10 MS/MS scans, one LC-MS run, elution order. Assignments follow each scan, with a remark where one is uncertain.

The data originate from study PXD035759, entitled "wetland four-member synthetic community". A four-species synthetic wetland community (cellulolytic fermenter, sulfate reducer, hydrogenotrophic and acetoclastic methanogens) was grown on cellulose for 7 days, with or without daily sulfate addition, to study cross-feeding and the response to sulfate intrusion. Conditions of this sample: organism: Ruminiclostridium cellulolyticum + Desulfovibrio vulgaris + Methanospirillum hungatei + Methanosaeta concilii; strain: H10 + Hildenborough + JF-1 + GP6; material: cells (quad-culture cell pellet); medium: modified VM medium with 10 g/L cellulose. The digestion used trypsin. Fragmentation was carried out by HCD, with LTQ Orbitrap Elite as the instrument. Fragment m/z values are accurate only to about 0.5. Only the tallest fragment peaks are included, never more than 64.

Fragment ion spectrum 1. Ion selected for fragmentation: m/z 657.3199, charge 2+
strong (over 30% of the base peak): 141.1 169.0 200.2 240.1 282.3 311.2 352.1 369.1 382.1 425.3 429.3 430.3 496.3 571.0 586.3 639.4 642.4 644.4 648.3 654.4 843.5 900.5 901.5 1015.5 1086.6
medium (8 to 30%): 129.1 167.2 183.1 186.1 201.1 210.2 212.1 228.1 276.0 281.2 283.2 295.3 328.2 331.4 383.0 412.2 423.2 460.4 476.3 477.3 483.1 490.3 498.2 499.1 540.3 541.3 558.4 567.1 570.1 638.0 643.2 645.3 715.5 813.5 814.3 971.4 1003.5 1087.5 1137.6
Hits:
  QVASDGTPQPN(+0.98)AK | 60%
  QVASDGTPQ(+0.98)PNAK | 30%
The doubt is over which residue is modified.
Protein: Peptidase S74 domain-containing protein (Ccel_1519, B8I245) | Observed mass: 1312.625 Da
Assigned peaks (best match): a_2 (200.2), y_11 (1086.6), precursor-H2O++ (648.3), y_10 (1015.5), b_3-NH3 (282.3), y_6++ (328.2), y_8 (813.5), b_6-H2O or y_5-H2O (540.3), y_4-H2O (412.2), b_3-H2O (281.2), b_2-H2O (210.2), y_8 isotope (814.3), y_1-H2O (129.1), y_11 isotope (1087.5), b_5-H2O (483.1), y_5 or b_6 (558.4), b_2 (228.1)

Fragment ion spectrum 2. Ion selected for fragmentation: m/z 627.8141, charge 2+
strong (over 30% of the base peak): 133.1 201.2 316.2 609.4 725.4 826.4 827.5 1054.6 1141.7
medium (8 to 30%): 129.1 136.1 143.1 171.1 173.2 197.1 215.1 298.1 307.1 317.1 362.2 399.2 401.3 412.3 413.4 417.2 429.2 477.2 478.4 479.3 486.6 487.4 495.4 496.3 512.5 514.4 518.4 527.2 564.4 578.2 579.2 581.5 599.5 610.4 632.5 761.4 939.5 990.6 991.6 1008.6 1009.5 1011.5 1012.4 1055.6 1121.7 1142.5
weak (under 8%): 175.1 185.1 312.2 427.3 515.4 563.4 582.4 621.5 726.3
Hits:
  ISDITFTN(+0.98)GSAK | 99%
Modifications: deamidation on N8 | Molecular formula: C54H87N13O21 | Theoretical neutral mass: 1253.6139 Da | Precursor error: -0.2 ppm | Explained intensity: 52% | Protein: Cellulosome anchoring protein cohesin region (Ccel_0728, B8I7V0) | Observed mass: 1253.614 Da | Residues the ladder does not order: G9-K12
Assigned peaks: y_8 (826.4), b_3 (316.2), b_2 (201.2), y_11 (1141.7), y_8 isotope (827.5), y_7 (725.4), y_10 (1054.6), y_5 (477.2), y_6 (578.2), b_3-H2O (298.1), y_4 (362.2), a_4 (401.3), a_2 (173.2), y_10 isotope (1055.6), y_9 (939.5), y_11 isotope (1142.5), y_5 isotope (478.4), y_1-H2O (129.1), b_4 (429.2), y_7 isotope (726.3)

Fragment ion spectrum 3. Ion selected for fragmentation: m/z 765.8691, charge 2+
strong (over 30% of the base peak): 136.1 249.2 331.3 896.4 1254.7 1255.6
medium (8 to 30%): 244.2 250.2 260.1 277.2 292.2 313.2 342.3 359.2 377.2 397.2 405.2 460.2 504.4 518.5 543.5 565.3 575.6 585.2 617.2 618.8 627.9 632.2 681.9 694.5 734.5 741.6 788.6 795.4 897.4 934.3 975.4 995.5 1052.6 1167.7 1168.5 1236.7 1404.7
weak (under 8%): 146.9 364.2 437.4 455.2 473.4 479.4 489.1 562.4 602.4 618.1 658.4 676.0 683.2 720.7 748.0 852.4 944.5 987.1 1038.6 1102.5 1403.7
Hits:
  LYSN(+0.98)GVTTESFSPK | 99%
Modifications: deamidation on N4 | Molecular formula: C68H103N15O25 | Theoretical neutral mass: 1529.7250 Da | Precursor error: -0.9 ppm | Explained intensity: 63% | Protein: Kelch repeat-containing protein (Ccel_1097, B8HZV6) | Observed mass: 1529.724 Da | Residues the ladder does not order: L1-Y2, S10-F11, P13-K14
Assigned peaks: a_2 (249.2), imm(Y) (136.1), y_12 (1254.7), y_8 (896.4), y_3 (331.3), y_12 isotope (1255.6), y_2 (244.2), y_8 isotope (897.4), y_9 (995.5), y_11 (1167.7), y_7 (795.4), y_12++ (627.9), y_6 (694.5), b_2 (277.2), y_10 (1052.6), y_3-H2O (313.2), y_11 isotope (1168.5), y_12-H2O (1236.7), y_12-H2O++ (618.8), y_5 (565.3), y_4-H2O (460.2), b_3 (364.2), b_4 (479.4)

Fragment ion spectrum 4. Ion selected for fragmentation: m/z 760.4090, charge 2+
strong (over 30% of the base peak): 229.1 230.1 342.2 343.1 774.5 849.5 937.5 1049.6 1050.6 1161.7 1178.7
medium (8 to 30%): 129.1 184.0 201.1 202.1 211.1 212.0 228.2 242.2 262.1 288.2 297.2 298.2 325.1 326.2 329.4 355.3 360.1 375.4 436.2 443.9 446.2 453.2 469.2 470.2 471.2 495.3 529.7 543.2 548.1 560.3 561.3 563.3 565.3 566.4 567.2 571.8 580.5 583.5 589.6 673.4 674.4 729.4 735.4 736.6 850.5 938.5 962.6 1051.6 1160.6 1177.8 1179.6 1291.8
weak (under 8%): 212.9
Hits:
  NNIQLYTINAIDK | 99%
Modifications: none | Molecular formula: C67H110N18O22 | Theoretical neutral mass: 1518.8042 Da | Precursor error: -0.5 ppm | Explained intensity: 56% | Protein: Pyruvate:ferredoxin oxidoreductase (Ccel_0016, B8I3S7) | Observed mass: 1518.803 Da | Residues the ladder does not order: D12-K13
Assigned peaks: b_2 (229.1), y_9 (1050.6), b_3 (342.2), y_8 (937.5), y_10 (1178.7), y_7 (774.5), b_2-NH3 (212.0), b_5-H2O (565.3), b_3-NH3 (325.1), y_5 (560.3), y_10 isotope (1179.6), y_9 isotope (1051.6), y_8 isotope (938.5), y_6 (673.4), a_2 (201.1), y_2 (262.1), y_11 (1291.8), b_4-NH3 (453.2), y_4 (446.2), y_10-H2O (1160.6), y_5-NH3 (543.2), b_4 (470.2), b_5 (583.5), y_1-H2O (129.1), y_3 (375.4), y_5 isotope (561.3), b_2-H2O (211.1), b_6-NH3 (729.4), y_8++ (469.2), y_6 isotope (674.4)

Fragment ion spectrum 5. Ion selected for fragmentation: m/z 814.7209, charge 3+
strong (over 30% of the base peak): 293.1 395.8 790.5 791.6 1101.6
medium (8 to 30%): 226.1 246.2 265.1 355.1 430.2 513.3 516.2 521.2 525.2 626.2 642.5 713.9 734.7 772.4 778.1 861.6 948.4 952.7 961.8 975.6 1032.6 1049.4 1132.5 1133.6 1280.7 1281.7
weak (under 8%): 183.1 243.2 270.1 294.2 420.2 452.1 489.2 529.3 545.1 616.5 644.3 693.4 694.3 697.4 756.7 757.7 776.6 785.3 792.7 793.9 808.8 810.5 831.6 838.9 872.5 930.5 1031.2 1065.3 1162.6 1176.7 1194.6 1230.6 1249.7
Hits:
  YELDPGDSATLSW(+31.99)NAPGFQTIK | 90%
Modifications: dioxidation on W13 | Molecular formula: C109H160N26O38 | Theoretical neutral mass: 2441.1387 Da | Precursor error: +0.9 ppm | Explained intensity: 55% | Protein: Uncharacterized protein Ccel_3195 (Ccel_3195, B8I0F9) | Observed mass: 2441.141 Da | Residues the ladder does not order: Y1-E2, L3-D4, P5-A9, G17-F18, Q19-K22
Assigned peaks: y_7 (790.5), b_2 (293.1), y_7++ or b_7++ (395.8), a_2 (265.1), b_4 (521.2), y_9 (975.6), y_11 (1280.7), y_8 (861.6), b_10 (1049.4), y_18++ (961.8), b_19-H2O++ (1032.6), b_10++ (525.2), y_18-H2O++ (952.7), y_11 isotope (1281.7), b_7-H2O or y_7-H2O (772.4), b_13++ (734.7), b_9 (948.4), b_11 (1162.6), y_2-NH3 (243.2), y_12++ (697.4), y_4 (489.2), precursor-H2O+++ (808.8), b_12 (1249.7), b_9-H2O (930.5), y_6 (693.4)

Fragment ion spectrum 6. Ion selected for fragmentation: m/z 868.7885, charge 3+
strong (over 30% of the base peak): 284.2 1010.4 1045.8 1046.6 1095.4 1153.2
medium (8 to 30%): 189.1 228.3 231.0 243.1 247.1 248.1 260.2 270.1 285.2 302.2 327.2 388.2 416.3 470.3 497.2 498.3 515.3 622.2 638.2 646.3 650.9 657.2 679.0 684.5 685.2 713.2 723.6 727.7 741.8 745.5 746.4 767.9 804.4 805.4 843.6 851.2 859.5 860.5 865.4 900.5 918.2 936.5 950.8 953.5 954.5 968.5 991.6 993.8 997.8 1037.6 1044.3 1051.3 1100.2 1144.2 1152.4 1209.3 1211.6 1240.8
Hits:
  STINVANADINKDGSIDAVDFALLK | 90%
Modifications: none | Molecular formula: C113H186N30O40 | Theoretical neutral mass: 2603.3443 Da | Precursor error: -0.2 ppm | Explained intensity: 36% | Protein: Glucanase (Ccel_0732, B8I7V4) | Observed mass: 2603.344 Da | Residues the ladder does not order: S1-T2, N7-N11, K12-D13, G14-I16, D17-A18, V19-L23, L24-K25
Assigned peaks: y_20++ (1045.8), y_19++ (1010.4), y_21++ (1095.4), b_3-H2O (284.2), y_9 (991.6), y_22++ (1152.4), b_4 (416.3), b_2 (189.1), y_2 (260.2), y_7 (805.4), b_5-NH3 or y_14+++ (498.3), b_5 (515.3), y_14++ (746.4), b_5-H2O (497.2), b_3 (302.2), b_18++ (900.5), b_13++ (679.0)

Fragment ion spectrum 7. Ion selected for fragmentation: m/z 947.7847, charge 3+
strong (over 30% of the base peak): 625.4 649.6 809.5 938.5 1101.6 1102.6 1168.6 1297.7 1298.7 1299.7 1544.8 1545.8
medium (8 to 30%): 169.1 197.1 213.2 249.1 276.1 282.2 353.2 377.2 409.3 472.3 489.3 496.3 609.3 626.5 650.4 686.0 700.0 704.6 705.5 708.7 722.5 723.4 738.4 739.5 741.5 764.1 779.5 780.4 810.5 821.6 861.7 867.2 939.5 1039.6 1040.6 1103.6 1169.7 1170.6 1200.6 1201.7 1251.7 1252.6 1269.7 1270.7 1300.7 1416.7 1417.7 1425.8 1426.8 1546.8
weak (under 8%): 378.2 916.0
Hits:
  (+27.99)-AISATHIGPYETM(+15.99)QPVYEAIESYAR | 45%
Observed mass: 2840.332 Da
Assigned peaks: y_11 (1297.7), y_9 (1101.6), y_9 isotope (1102.6), y_11++ (649.6), y_7 (809.5), b_11 (1168.6), y_8 (938.5), b_14 isotope (1545.8), y_5 (625.4), b_14 (1544.8), b_7 (722.5), b_11 isotope (1169.7), b_8 (779.5), y_8 isotope (939.5), y_6 (738.4), y_4 (496.3), y_12-H2O++ or b_7-H2O (704.6), b_10 (1039.6), b_13 (1416.7), b_12 (1269.7), b_6 (609.3), y_7 isotope (810.5), b_7 isotope (723.4), y_10 (1200.6), b_13 isotope (1417.7), b_12-H2O (1251.7), b_8 isotope (780.4), b_14-H2O++ (764.1), y_12 (1425.8), b_13-H2O++ (700.0), b_10 isotope (1040.6), b_12 isotope (1270.7), y_6 isotope (739.5), b_12-H2O isotope (1252.6), b_15++ (821.6), b_3-H2O (282.2), y_3 (409.3), y_10 isotope (1201.7), b_2 (213.2), b_5 (472.3)

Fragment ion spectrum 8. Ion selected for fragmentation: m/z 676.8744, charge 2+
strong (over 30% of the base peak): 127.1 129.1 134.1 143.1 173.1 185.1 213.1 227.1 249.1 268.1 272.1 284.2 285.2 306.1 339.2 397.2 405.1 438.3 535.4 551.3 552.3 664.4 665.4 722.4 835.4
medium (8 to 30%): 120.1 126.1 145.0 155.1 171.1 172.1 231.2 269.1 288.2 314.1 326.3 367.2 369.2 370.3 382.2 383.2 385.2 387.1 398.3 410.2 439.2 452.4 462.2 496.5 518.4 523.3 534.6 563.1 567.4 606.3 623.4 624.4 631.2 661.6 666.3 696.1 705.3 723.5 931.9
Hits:
  GINPGLAVIIVGDD | 99%
Modifications: none | Molecular formula: C60H101N15O20 | Theoretical neutral mass: 1351.7347 Da | Precursor error: -0.4 ppm | Explained intensity: 31% | Protein: Bifunctional protein FolD (folD, B8I761) | Observed mass: 1351.734 Da | Residues the ladder does not order: G1-I2, L6-A7
Assigned peaks: y_4 (405.1), y_2 (249.1), a_2 (143.1), y_1 (134.1), b_9 (835.4), b_8 (722.4), y_3 (306.1), b_3-NH3 (268.1), b_3 (285.2), b_5 (439.2), b_7 (623.4), b_2 (171.1), y_5 (518.4), b_7-NH3 (606.3), b_4 (382.2), y_6 (631.2)

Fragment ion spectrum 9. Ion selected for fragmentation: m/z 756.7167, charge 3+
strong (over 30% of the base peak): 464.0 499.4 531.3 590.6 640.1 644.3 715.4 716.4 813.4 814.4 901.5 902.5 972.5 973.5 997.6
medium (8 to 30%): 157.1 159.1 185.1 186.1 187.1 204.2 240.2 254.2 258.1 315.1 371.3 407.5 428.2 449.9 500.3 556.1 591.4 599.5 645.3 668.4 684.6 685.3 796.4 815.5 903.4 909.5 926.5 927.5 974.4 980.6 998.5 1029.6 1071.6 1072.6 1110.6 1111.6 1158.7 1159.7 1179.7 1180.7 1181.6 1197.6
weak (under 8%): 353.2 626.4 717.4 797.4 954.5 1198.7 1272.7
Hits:
  LANEAGEQIALSVASVALN(-17.03)DDGK | 70%
Observed mass: 2267.128 Da
Assigned peaks: y_7 (715.4), y_10 (972.5), y_9 (901.5), b_5 (499.4), y_6 (644.3), b_12-H2O++ (590.6), y_10 isotope (973.5), y_8 (814.4), y_7 isotope (716.4), b_10 (997.6), y_9 isotope (902.5), b_8 (813.4), b_13-H2O++ (640.1), b_9++ (464.0), y_5 (531.3), b_12-H2O (1179.7), b_9 (926.5), b_12-H2O isotope (1180.7), y_12 (1158.7), y_8 isotope (815.5), b_10 isotope (998.5), b_11++ (556.1), y_6 isotope (645.3), b_12++ (599.5), y_2-NH3 (187.1), y_12 isotope (1159.7), y_2 (204.2), y_11 (1071.6), b_5 isotope (500.3), b_4 (428.2), b_8-NH3 or y_8-H2O (796.4), b_14++ (684.6), b_2 (185.1), b_7 (685.3), b_11 (1110.6), b_7-NH3 (668.4), y_11 isotope (1072.6), a_2 (157.1), b_12 (1197.6), b_12 isotope (1198.7), y_10-H2O (954.5), y_6-H2O (626.4)

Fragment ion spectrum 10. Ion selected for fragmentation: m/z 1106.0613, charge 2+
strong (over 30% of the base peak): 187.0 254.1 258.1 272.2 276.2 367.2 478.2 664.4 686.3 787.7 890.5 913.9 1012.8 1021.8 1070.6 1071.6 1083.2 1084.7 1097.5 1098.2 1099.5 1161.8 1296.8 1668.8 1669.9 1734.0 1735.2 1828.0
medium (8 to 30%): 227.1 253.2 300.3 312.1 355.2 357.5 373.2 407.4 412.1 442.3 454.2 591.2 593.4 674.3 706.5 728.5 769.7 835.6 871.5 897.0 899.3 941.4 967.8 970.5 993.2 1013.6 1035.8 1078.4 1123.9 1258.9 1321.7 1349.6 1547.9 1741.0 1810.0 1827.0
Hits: unidentified
Observed mass: 2210.108 Da